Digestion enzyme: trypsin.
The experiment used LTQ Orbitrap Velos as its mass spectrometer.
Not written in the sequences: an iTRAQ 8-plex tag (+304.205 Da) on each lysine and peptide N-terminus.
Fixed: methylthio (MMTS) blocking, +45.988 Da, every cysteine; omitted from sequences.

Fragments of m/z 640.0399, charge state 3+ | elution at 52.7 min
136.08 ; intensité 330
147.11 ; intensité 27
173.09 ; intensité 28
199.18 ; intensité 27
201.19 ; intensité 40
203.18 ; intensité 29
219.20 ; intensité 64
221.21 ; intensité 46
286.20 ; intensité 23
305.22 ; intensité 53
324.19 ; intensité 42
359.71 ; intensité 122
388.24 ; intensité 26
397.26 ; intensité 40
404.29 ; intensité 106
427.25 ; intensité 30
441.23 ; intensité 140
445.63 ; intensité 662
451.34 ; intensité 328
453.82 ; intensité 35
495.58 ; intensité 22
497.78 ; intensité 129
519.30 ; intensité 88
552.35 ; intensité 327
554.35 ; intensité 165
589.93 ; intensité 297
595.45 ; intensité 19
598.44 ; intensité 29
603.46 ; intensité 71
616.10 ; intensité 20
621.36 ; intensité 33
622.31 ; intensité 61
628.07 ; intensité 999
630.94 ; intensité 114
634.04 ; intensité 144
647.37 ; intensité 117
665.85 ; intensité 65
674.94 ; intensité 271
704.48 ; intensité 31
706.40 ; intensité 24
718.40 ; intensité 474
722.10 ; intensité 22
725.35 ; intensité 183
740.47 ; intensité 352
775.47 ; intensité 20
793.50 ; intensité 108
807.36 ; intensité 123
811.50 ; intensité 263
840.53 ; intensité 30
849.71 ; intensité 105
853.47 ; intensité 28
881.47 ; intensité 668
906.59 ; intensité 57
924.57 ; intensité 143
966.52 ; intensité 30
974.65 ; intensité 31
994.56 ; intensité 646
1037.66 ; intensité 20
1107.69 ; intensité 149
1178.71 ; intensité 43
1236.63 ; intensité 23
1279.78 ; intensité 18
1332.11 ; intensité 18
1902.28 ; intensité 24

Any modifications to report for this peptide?
Yes, deamidation on N2.

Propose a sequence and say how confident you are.
VN(deam)QAYIIATSTK, confident, 98%

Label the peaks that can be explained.
immonium Y 136.08; int AT 173.09; b1 404.29; b2 519.30; y2 552.35; parent-H2O^3 634.04; b3 647.37; b4 718.40; y4 740.47; y5-H2O 793.50; y5 811.50; a5 853.47; b5 881.47; y6-H2O 906.59; y6 924.57; b6 994.56; y7 1037.66; b8 1178.71

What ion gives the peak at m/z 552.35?
The identity of the m/z 552.35 peak is y2: the last 2 residues (TK), charge 1+.

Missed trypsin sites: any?
There are none.